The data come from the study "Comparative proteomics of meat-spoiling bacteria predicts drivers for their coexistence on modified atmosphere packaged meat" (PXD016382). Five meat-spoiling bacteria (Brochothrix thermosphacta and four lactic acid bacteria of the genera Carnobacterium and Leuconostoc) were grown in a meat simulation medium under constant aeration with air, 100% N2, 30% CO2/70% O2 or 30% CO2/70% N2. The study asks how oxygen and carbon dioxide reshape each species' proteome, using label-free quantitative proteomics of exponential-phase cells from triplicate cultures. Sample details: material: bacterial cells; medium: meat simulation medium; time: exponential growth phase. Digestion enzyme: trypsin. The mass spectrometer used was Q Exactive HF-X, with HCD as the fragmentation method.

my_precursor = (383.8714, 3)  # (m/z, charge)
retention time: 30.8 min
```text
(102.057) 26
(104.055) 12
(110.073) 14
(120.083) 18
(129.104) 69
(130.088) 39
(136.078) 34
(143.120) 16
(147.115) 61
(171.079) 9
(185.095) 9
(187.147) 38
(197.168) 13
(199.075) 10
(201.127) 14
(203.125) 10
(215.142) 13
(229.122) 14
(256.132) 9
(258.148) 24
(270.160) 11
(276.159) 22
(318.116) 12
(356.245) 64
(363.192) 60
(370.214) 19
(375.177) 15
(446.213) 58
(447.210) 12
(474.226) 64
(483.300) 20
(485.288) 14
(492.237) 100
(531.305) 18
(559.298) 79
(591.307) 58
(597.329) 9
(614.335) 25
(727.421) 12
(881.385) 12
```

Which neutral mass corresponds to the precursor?
Neutral mass: 1148.592 Da; formula: (m/z − 1.00728) × 3.

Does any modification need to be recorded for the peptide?
None.

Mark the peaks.
| m/z | ion |
|---|---|
| 102.057 | imm(E) |
| 104.055 | imm(M) |
| 129.104 | y1-H2O |
| 130.088 | y1-NH3 |
| 147.115 | y1 |
| 201.127 | int VE-CO |
| 229.122 | int VE |
| 258.148 | y2-H2O |
| 276.159 | y2 |
| 318.116 | int MDA |
| 363.192 | y3 |
| 375.177 | b3 |
| 446.213 | b4 |
| 474.226 | y4-H2O |
| 492.237 | y4 |
| 531.305 | a5 |
| 559.298 | b5 |
| 591.307 | y5 |

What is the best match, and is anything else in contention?
KMDALVESEK - confident, 99%

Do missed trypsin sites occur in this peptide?
The chain stayed uncut after K1, which makes 1.

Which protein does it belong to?
Small ribosomal subunit protein uS19 (rpsS, A0A2R7ZUA7, Carnobacterium divergens), residues 18 to 27.

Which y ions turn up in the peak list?
y1, y2, y3, y4 and y5.